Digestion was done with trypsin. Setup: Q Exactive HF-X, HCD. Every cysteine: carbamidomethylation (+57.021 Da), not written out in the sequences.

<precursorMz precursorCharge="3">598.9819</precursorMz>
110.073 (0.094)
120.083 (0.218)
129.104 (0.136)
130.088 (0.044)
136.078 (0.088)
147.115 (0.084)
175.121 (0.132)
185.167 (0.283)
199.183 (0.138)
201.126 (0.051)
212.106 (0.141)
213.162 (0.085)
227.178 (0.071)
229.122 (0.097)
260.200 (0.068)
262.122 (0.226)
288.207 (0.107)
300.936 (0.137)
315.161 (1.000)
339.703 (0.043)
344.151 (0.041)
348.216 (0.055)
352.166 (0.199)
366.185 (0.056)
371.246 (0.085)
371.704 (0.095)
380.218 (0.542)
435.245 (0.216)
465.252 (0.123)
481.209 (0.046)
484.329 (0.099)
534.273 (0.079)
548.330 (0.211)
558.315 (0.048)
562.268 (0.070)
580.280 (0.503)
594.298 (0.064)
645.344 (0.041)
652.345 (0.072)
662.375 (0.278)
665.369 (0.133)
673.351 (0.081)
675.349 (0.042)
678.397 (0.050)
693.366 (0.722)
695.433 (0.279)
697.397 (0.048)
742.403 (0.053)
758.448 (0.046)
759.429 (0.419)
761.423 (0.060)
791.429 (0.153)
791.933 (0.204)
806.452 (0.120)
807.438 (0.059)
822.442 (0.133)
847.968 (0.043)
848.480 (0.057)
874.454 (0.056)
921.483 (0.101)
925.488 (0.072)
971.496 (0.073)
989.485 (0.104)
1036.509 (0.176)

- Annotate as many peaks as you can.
  175.121 y1; 288.207 y2; 435.245 y3; 548.330 y4; 662.375 y5; 759.429 y6; 380.218 y6++; 874.454 y7; 989.485 y8; 352.166 b3; 465.252 b4; 580.280 b5; 693.366 b6; 806.452 b7; 921.483 b8; 1036.509 b9; 371.246 y3-CH4SO; 484.329 y4-CH4SO; 645.344 y5-NH3; 695.433 y6-CH4SO; 742.403 y6-NH3; 348.216 y6-CH4SO++; 371.704 y6-NH3++; 925.488 y8-CH4SO; 562.268 b5-H2O; 675.349 b6-H2O; 665.369 a6; 199.183 internal II-CO; 201.126 internal LD-CO; 212.106 internal PN; 227.178 internal II; 229.122 internal LD; 344.151 internal IDD; 366.185 internal DHL; 481.209 internal DHLD; 110.073 H immonium

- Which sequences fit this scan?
  VDHLDIIDDPNIM(+15.99)IR (secure)